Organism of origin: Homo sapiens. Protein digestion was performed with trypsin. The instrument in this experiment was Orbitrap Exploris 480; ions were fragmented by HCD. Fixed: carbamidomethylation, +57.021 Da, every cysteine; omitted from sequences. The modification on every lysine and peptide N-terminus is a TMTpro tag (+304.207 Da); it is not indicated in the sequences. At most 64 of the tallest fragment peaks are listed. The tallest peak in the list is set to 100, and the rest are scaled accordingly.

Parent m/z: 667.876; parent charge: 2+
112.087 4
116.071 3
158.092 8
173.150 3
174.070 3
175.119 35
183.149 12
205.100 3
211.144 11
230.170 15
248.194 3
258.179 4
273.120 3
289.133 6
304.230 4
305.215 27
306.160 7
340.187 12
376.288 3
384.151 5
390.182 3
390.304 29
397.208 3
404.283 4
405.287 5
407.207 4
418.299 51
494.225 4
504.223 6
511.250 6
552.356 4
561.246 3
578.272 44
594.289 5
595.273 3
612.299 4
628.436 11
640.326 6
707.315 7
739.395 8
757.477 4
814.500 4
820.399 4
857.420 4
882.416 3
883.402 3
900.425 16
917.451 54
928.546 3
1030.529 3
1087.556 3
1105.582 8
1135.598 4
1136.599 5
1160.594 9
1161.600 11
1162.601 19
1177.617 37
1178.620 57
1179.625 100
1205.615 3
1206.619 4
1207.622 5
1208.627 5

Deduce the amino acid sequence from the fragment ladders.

The precursor's neutral mass is 1333.737 Da, given m/z 667.876 and charge 2+.

y series, read from the C-terminus, beginning at water plus a proton (19.018):
y1 175.119: +156.101 = R
y2 306.160: +131.041 = M
y3 407.207: +101.047 = T
y5 578.272: +171.065 = a gap consistent with G + N
y6 707.315: +129.043 = E
y7 820.399: +113.084 = L/I
y8 917.451: +97.052 = P
Last y ion to whole peptide (MH+): 417.29 = L/I with the terminal +304.21

The b ladder begins at 1.007 (a proton) and is read from the N-terminus:
b1 418.299: +417.292 = L/I with the terminal +304.21
b3 628.436: +210.137 = a gap consistent with L/I + P
b4 757.477: +129.041 = E
b5 814.500: +57.023 = G
b6 928.546: +114.046 = N
Step from the last b ion to MH+ less water: 388.19 = a stretch that the mass alone does not identify

Peptide match LPLEGNTMR; calc. mass 1333.735 Da. The steps do not tell L from I, so the letters chosen there are not shown by the ladders.

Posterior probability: 99%
Peak assignments: 112.087 is immonium R-17, 158.092 is y1-17, 175.119 is y1, 183.149 is int PL-28, 211.144 is int PL, 273.120 is int GNT, 289.133 is y2-17, 305.215 is tag ion, 306.160 is y2, 340.187 is int PLE, 390.182 is y3-17, 390.304 is a1, 397.208 is int PLEG, 407.207 is y3, 418.299 is b1, 504.223 is y4-17, 511.250 is int PLEGN, 561.246 is y5-17, 578.272 is y5, 612.299 is int PLEGNT, 628.436 is b3, 707.315 is y6, 757.477 is b4, 814.500 is b5, 820.399 is y7, 900.425 is y8-17, 917.451 is y8, 928.546 is b6